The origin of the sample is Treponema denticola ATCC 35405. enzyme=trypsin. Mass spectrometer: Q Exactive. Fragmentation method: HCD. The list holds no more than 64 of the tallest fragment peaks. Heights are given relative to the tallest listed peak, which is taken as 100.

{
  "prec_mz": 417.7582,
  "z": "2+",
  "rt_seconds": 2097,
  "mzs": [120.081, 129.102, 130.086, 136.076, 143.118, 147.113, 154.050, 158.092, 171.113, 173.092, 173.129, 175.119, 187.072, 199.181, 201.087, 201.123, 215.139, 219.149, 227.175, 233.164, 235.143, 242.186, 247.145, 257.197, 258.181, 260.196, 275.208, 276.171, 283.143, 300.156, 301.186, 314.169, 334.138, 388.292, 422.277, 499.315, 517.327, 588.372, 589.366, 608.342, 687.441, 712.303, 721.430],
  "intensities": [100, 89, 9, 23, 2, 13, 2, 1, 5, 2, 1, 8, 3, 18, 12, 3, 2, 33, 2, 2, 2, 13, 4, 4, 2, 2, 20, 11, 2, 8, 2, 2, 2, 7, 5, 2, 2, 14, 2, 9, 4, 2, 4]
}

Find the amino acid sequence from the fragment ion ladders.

For the precursor at m/z 417.7582 in charge state 2+, the neutral mass is 833.502 Da.

y series, read from the C-terminus, starting from water plus a proton (19.018):
y1 147.113: +128.095 = K
y2 275.208: +128.095 = K
y3 388.292: +113.084 = L/I
y5 588.372: +200.080 = a mass that would fit A + E
y6 687.441: +99.069 = V
Last y -> MH+ (whole peptide): 147.07 = F

Combined: FV[200.080 Da]LKK. These steps give only the mass of each gap. L = Leu or Ile.

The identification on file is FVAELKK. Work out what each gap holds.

AE accounts for the 200.080 gap (calc. 200.080).
Whole peptide: calculated 833.501 Da, measured 833.502.

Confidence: 0.99
Fragment ions: imm(F) 120.081, y(1)-H2O 129.102, y(1)-NH3 130.086, VA-CO internal 143.118, y(1) 147.113, VA internal 171.113, AE-CO internal 173.092, AE internal 201.087, a(2) 219.149, LK internal 242.186, b(2) 247.145, y(2)-H2O 257.197, y(2)-NH3 258.181, y(2) 275.208, VAE internal 300.156, AEL internal 314.169, y(3) 388.292, y(5) 588.372, y(6) 687.441